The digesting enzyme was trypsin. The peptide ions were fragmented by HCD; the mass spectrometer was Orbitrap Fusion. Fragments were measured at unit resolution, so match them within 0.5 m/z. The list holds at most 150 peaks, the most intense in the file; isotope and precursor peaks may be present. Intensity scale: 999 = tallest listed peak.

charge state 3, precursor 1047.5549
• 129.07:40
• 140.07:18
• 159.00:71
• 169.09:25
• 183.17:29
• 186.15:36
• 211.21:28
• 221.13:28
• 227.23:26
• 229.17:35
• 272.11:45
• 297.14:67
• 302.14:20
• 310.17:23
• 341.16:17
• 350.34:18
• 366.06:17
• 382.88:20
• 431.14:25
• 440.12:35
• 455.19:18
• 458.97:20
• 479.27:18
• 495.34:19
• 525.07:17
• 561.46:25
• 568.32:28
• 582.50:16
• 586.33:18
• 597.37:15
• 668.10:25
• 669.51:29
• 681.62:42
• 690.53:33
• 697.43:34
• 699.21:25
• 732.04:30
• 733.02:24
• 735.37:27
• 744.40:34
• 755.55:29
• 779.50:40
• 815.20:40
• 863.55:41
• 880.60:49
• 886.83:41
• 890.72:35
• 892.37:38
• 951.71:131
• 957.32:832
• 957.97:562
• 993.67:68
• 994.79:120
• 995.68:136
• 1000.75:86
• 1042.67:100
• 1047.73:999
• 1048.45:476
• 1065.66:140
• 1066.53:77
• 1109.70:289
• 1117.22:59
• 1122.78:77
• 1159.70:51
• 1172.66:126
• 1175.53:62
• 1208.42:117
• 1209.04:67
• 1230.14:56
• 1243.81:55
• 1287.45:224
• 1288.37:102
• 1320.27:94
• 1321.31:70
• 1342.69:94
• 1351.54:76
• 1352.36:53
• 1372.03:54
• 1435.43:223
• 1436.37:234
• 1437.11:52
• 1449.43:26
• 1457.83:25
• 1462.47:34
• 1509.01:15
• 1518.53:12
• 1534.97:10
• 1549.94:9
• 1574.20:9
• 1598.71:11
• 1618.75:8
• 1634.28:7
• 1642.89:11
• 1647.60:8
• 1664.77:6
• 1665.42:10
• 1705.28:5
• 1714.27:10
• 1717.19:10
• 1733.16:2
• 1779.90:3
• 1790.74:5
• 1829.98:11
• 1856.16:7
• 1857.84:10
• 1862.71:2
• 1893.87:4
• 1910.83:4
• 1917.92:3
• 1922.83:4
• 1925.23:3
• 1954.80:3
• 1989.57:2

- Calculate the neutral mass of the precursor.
  (m/z − 1.00728) × 3 = 3139.643 Da.

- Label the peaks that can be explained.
  129.07 = y1-H2O; 159.00 = b2; 272.11 = b3; 440.12 = b5; 568.32 = b6; 681.62 = y12^2+; 732.04 = y13^2+; 779.50 = b9-H2O; 863.55 = y7; 880.60 = b10-H2O; 890.72 = b18^2+; 957.32 = y27^3+; 993.67 = b11-H2O; 1172.66 = y21^2+; 1208.42 = y22^2+; 1243.81 = y23^2+; 1287.45 = y24^2+; 1342.69 = y25-H2O^2+ or y25-NH3^2+; 1351.54 = y25^2+; 1435.43 = y27^2+; 1549.94 = b16

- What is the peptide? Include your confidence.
    SALPAQSAATLPARTLETPAAQMEGFLNRK, 0.99

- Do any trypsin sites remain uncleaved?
  n = 2; after R14 and R29.